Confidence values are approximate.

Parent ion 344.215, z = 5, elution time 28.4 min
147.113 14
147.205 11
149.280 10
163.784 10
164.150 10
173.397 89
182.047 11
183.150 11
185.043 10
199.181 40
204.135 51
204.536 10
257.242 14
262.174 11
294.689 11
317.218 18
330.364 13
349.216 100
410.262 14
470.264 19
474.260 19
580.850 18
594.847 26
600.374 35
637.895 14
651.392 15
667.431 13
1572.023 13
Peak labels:
y1	147.113
y2	204.135
y3	317.218
b11++	594.847
b12++	651.392
Best hit: LKVDIHTARPGIVIGK, highly likely
Modified residues: none
Chemical formula: C78H137N23O20
Calculated mass: 1716.0410 Da
Share of listed intensity explained: 20%
From protein: Small ribosomal subunit protein uS3 (rpsC, A0A0D8FWT4)
Position in protein: 63-78
Protein's organism: Ferrimicrobium acidiphilum

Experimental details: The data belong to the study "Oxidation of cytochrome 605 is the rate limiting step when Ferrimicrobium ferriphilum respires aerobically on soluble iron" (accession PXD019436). Derived from Ferrimicrobium acidiphilum DSM 19497. Sample details: run type: fraction series; strain: DSM 19497; material: cells; fraction: basic reverse phase fraction 04. For digestion, trypsin was used. Fragmentation by HCD; spectra measured on Orbitrap Fusion.